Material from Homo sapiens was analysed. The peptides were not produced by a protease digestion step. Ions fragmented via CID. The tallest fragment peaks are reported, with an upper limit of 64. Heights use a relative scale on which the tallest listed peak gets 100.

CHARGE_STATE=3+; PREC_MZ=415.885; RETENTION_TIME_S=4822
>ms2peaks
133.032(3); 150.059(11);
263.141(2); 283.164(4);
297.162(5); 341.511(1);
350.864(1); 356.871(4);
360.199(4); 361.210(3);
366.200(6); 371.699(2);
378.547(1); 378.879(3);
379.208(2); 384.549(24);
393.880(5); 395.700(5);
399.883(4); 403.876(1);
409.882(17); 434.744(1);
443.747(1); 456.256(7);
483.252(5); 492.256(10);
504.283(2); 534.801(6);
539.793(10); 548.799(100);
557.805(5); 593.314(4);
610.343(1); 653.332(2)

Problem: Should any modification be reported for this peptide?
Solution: No, none to report.

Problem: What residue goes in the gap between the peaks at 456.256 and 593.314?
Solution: Gap 137.058: histidine (H), residue mass 137.059.

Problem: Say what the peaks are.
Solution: 150.059 y(1); 263.141 y(2); 653.332 y(5); 395.700 y(6)^2; 456.256 b(4); 593.314 b(5); 297.162 b(5)^2; 361.210 b(6)^2; 434.744 b(7)^2; 492.256 b(8)^2; 548.799 b(9)^2; 483.252 b(8)-H2O^2; 539.793 b(9)-H2O^2; 409.882 p-H2O^3; 504.283 internal-KFDL

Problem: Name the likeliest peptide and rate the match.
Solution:
1. ARLDHKFDLM, very high

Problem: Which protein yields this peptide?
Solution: Tubulin alpha chain-like 3 (TUBAL3, A6NHL2), residues 396 to 405 (shared; other genes: 6).

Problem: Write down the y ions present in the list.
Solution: y1, y2, y5 and y6.